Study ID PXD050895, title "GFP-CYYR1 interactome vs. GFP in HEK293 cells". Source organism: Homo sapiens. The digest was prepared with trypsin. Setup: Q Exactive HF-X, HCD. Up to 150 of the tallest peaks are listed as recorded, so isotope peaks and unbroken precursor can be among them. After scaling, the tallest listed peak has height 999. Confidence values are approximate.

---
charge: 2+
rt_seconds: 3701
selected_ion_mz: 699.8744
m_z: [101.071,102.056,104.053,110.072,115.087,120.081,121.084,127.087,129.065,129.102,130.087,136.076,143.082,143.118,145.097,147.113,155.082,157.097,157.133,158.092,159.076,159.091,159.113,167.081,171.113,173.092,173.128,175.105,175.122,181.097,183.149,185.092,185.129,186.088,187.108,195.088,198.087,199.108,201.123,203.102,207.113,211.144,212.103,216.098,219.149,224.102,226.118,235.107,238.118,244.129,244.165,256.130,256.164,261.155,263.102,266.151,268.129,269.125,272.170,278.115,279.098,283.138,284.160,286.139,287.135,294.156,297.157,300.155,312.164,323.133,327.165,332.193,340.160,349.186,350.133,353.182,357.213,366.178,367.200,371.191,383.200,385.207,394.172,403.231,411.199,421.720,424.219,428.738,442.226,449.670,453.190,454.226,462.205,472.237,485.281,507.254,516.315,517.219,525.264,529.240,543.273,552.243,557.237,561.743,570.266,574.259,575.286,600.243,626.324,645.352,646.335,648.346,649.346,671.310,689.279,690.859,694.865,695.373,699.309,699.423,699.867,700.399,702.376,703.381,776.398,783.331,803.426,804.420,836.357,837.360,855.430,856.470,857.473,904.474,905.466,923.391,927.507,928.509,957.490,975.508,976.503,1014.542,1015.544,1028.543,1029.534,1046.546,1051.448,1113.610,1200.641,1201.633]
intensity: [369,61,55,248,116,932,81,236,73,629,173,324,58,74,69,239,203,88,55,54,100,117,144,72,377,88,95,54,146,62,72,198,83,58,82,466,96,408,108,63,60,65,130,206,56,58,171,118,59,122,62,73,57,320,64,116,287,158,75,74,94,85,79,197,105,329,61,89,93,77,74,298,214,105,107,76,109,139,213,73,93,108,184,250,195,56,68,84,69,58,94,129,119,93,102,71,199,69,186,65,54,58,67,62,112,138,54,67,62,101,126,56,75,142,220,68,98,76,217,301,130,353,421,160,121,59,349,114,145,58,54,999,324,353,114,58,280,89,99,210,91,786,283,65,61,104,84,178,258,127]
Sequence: TPSVSAPLALSCPR
Certainty: very strong
Calculated mass: 1397.7337 Da
Precursor error: +0.4 ppm
Matched intensity: 29%
Order taken from the database: P7-L8, S11-C12
Annotation: 158.092 (y1-NH3) | 171.113 (a2) | 175.122 (y1) | 181.097 (b2-H2O) | 199.108 (b2) | 238.118 (int. SAP-H2O) | 256.130 (int. SAP) | 266.151 (int. PSV-H2O) | 268.129 (b3-H2O) | 272.170 (y2) | 284.160 (int. PSV) | 286.139 (b3) | 357.213 (a4) | 367.200 (b4-H2O) | 371.191 (int. PSVS) | 385.207 (b4) | 428.738 (y8++) | 442.226 (int. PSVSA) | 454.226 (b5-H2O) | 462.205 (y4) | 472.237 (b5) | 525.264 (b6-H2O) | 543.273 (b6) | 575.286 (y5) | 646.335 (y6) | 649.346 (y13++) | 690.859 (p-H2O++) | 856.470 (y8) | 857.473 (y8 iso1) | 927.507 (y9) | 928.509 (y9 iso1) | 1014.542 (y10) | 1015.544 (y10 iso1) | 1113.610 (y11) | 1200.641 (y12)